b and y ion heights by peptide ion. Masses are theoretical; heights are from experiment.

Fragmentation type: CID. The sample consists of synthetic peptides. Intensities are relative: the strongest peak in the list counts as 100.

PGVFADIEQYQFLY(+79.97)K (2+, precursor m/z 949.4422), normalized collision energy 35
390.142	31	y2
401.218	14	b4
472.255	23	b5
503.227	18	y3
535.241	7	y7++
587.282	59	b6
599.763	9	y8++
650.295	54	y4
656.305	2	y9++
700.366	16	b7
713.818	14	y10++
749.337	8	y11++
778.354	17	y5
822.871	14	y12++
829.409	29	b8
872.405	15	y13++
900.916	78	y14++
941.417	100	y6
957.468	10	b9
1069.475	17	y7
1120.531	30	b10
1198.518	49	y8
1248.589	29	b11
1311.602	73	y9
1395.658	31	b12
1426.629	77	y10
1497.666	46	y11
1508.742	17	b13
1644.734	15	y12
1743.803	5	y13
1751.772	9	b14

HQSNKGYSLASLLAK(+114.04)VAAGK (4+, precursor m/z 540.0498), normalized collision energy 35
199.103	3	b5+++
204.134	15	y2
229.810	1	y6+++
234.104	1	b4++
253.489	2	y7+++
266.125	4	b2
272.465	5	b7+++
275.171	21	y3
291.184	1	y8+++
298.151	7	b5++
326.662	5	b6++
328.878	2	y9+++
339.170	1	b9+++
344.211	12	y6++
346.208	34	y4
353.157	4	b3
357.889	4	y10+++
362.849	4	b10+++
379.730	30	y7++
381.568	2	y11+++
391.860	4	b11+++
408.193	17	b7++
419.263	6	y12+++
429.554	8	b12+++
436.272	25	y8++
445.277	51	y5
448.273	6	y13+++
451.709	7	b8++
467.200	15	b4
490.928	11	b14+++
492.814	11	y9++
502.628	31	y14+++
508.251	12	b9++
521.635	45	y15+++
543.770	6	b10++
564.333	6	y16+++
571.848	17	y11++
587.286	36	b11++
595.295	24	b5
602.348	6	y17+++
604.664	10	b16+++
628.343	8	b17+++
628.390	29	y12++
631.358	23	y18+++
643.828	100	b12++
652.316	29	b6
671.029	13	b19+++
671.906	15	y13++
674.044	20	y19+++
687.415	46	y6
700.370	57	b13++
735.889	28	b14++
753.438	13	y14++
758.452	51	y7
781.949	10	y15++
815.379	6	b7
845.996	3	y16++
856.958	9	b15++
871.536	12	y8
902.411	2	b8
903.018	1	y17++
906.492	4	b16++
946.534	1	y18++
1015.496	2	b9
1071.652	1	y10
1086.533	1	b10

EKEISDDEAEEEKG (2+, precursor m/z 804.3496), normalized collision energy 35
258.145	5	b2
333.177	8	y3
387.187	11	b3
453.688	2	y8++
462.219	10	y4
500.271	9	b4
573.743	2	b10++
587.304	5	b5
591.262	10	y5
611.260	2	y11++
638.265	2	b11++
662.299	18	y6
675.781	1	y12++
702.330	11	b6
739.828	24	y13++
766.834	9	b13++
791.342	13	y7
817.357	7	b7
906.369	35	y8
946.400	6	b8
1017.437	5	b9
1021.396	23	y9
1108.428	100	y10
1146.480	14	b10
1221.512	38	y11
1275.522	18	b11
1350.554	37	y12
1404.565	19	b12

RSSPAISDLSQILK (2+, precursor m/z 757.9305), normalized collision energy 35
244.140	2	b2
260.197	11	y2
331.172	5	b3
373.281	9	y3
407.706	4	b8++
428.225	1	b4
452.261	1	y8++
464.248	10	b9++
499.262	19	b5
501.340	4	y4
507.764	15	b10++
508.803	1	y9++
544.322	2	y10++
571.794	14	b11++
588.372	10	y5
592.848	4	y11++
612.346	38	b6
628.336	30	b12++
636.364	2	y12++
679.880	3	y13++
684.878	4	b13++
699.378	12	b7
701.456	62	y6
814.405	100	b8
816.483	6	y7
903.515	14	y8
927.489	23	b9
1014.521	18	b10
1016.599	4	y9
1087.636	2	y10
1142.580	65	b11
1184.688	7	y11
1255.664	58	b12
1271.721	5	y12
1358.753	5	y13
1368.748	39	b13

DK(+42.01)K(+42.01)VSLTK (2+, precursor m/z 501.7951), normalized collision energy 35
147.113	2	y1
248.160	13	y2
286.140	30	b2
361.245	10	y3
444.282	14	y7++
448.277	67	y4
456.245	50	b3
547.345	54	y5
555.314	27	b4
642.346	4	b5
717.451	100	y6
755.430	4	b6
856.477	11	b7

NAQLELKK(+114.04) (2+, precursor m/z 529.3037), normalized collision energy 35
186.087	13	b2
261.156	7	y1
314.146	50	b3
372.734	3	y5++
389.251	26	y2
399.229	5	b7++
427.230	47	b4
436.764	29	y6++
472.282	61	y7++
502.335	44	y3
556.273	12	b5
631.377	62	y4
669.357	14	b6
744.461	100	y5
797.452	15	b7
872.520	43	y6
943.557	3	y7

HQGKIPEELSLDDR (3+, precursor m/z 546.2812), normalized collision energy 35
175.119	11	y1
266.125	11	b2
282.666	2	b5++
290.146	61	y2
323.146	1	b3
331.193	2	b6++
395.714	7	b7++
405.173	7	y3
451.241	9	b4
460.235	15	b8++
488.733	1	y8++
516.777	23	b9++
518.257	22	y4
537.259	51	y9++
560.293	5	b10++
564.325	8	b5
593.801	3	y10++
605.289	32	y5
616.835	4	b11++
657.849	2	y11++
661.378	1	b6
674.349	100	b12++
686.359	25	y12++
718.373	19	y6
731.862	16	b13++
750.389	12	y13++
790.421	2	b7
847.416	12	y7
919.463	2	b8
976.458	3	y8
1073.511	15	y9
1186.595	1	y10

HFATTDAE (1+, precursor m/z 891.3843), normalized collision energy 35
285.135	15	b2
356.172	10	b3
435.172	3	y4
457.219	7	b4
536.220	8	y5
558.267	11	b5
607.257	20	y6
673.294	98	b6
744.331	100	b7
754.325	16	y7

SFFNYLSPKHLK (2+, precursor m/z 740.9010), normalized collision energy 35
235.108	4	b2
260.197	6	y2
355.221	1	y6++
382.176	5	b3
397.256	18	y3
411.763	1	y7++
493.295	4	y8++
496.219	7	b4
525.351	5	y4
542.777	3	b9++
550.317	14	y9++
611.306	8	b10++
622.404	49	y5
623.851	54	y10++
659.282	25	b5
667.848	31	b11++
697.385	22	y11++
709.436	100	y6
772.366	7	b6
822.520	57	y7
859.398	8	b7
956.451	2	b8
985.583	25	y8
1084.546	5	b9
1099.626	19	y9
1221.605	4	b10
1246.694	8	y10
1334.689	15	b11

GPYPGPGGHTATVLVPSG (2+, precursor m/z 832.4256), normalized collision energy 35
260.124	22	y3
318.145	1	b3
359.193	4	y4
472.219	1	b5
596.820	3	y13++
653.333	21	b14++
673.857	5	y15++
702.867	62	b15++
751.394	6	b16++
794.910	5	b17++
820.374	1	b9
992.458	2	b11
1093.506	2	b12
1192.632	8	y13
1305.659	9	b14
1346.706	3	y15
1404.727	100	b15

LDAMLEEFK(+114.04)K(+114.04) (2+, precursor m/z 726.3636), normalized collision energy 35
229.118	11	b2
261.156	50	y1
300.155	27	b3
431.196	31	b4
454.727	3	y5++
503.294	70	y2
511.269	4	y6++
544.280	20	b5
576.790	4	y7++
596.289	1	b9++
612.308	34	y8++
650.362	65	y3
669.822	61	y9++
673.323	25	b6
779.405	57	y4
802.365	23	b7
908.447	100	y5
949.434	28	b8
1021.531	68	y6
1152.572	13	y7
1191.571	69	b9
1223.609	6	y8